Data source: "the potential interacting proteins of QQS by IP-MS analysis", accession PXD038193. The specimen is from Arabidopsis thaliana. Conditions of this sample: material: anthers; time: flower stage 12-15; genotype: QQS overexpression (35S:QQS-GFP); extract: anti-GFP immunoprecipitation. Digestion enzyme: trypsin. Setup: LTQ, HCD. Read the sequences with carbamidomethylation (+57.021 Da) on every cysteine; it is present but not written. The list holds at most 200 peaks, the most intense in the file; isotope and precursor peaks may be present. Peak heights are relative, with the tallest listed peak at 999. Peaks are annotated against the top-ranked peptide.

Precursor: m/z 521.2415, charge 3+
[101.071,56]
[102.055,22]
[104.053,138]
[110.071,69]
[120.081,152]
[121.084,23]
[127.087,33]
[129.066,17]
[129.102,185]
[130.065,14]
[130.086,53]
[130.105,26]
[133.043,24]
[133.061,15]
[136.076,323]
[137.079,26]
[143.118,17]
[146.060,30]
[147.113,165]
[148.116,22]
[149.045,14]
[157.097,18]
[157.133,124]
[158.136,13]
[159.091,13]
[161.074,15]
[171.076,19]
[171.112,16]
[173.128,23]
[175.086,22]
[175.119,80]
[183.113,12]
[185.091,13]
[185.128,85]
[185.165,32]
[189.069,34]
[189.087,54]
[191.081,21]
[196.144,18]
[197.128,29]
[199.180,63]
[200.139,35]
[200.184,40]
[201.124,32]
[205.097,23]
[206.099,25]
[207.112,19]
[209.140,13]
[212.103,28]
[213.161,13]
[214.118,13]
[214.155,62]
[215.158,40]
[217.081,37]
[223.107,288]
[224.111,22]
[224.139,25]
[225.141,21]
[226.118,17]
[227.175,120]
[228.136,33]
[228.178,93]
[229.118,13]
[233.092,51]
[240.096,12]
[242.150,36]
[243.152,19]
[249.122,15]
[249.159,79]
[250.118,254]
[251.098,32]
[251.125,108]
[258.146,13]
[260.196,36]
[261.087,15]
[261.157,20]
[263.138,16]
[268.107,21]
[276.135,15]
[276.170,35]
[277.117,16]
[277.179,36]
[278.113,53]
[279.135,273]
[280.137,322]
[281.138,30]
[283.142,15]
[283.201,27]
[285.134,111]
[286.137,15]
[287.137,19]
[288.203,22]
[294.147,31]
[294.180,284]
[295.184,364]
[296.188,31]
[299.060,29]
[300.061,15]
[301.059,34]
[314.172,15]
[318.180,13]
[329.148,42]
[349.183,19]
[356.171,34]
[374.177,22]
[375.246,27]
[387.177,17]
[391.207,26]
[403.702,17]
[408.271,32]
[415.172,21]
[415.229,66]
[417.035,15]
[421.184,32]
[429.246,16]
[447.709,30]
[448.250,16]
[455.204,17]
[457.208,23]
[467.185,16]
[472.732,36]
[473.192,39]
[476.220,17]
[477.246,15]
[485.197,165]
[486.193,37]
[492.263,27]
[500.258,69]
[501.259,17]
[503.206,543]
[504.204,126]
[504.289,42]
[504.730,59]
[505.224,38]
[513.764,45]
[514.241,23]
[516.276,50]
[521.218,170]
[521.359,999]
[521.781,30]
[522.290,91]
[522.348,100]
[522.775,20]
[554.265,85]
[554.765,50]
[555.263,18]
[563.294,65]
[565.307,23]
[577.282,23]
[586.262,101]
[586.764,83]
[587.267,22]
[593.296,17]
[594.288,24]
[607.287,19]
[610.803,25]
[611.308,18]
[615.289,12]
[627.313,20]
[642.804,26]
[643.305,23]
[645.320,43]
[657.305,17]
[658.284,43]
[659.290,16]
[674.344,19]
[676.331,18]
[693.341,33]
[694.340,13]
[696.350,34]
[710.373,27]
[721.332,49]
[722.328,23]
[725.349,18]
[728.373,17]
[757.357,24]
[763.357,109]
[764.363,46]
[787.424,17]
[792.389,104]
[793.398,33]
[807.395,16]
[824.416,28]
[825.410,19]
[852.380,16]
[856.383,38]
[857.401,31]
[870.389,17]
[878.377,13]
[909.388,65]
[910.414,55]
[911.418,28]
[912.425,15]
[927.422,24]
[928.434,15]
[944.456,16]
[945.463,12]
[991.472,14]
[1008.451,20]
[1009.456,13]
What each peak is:
m/z 147.113: y1 +K
m/z 294.147: y2 +M[Oxidation]
m/z 457.208: y3 +Y
m/z 658.284: y5 +SN
m/z 757.357: y6 +V
m/z 447.709: y7 2+ +H
m/z 476.220: y8 2+ +G
m/z 1008.451: y9 +G
m/z 504.730: y9 2+
m/z 586.262: y10 2+ +Y
m/z 642.804: y11 2+ +I
m/z 278.113: b2 +NY
m/z 554.265: b4 +IY
m/z 129.102: y1-H2O
m/z 130.086: y1-NH3
m/z 276.135: y2-H2O
m/z 277.117: y2-NH3
m/z 594.288: y5-CH4SO
m/z 944.456: y9-CH4SO
m/z 472.732: y9-CH4SO 2+
m/z 610.803: y11-CH4SO 2+
m/z 261.087: b2-NH3
m/z 250.118: a2
m/z 415.172: YGGH internal
m/z 104.053: imm. M
m/z 110.071: imm. H
m/z 136.076: imm. Y
m/z 130.105: y1-H2O isotope
m/z 137.079: imm. Y isotope
m/z 148.116: y1 isotope
m/z 586.764: y10 2+ isotope
m/z 587.267: y10 2+ 2nd isotope
m/z 611.308: y11-CH4SO 2+ isotope
m/z 643.305: y11 2+ isotope
m/z 659.290: y5 isotope
m/z 945.463: y9-CH4SO isotope
m/z 1009.456: y9 isotope
Potential peptides:
* NYIYGGHVSNYM[Oxidation]K (confidence 99%)
Chemical formula: C70H100N18O21S | Cleavages seen: 10 of 12 | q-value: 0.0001 | Order taken from the database: N1-Y2, S9-N10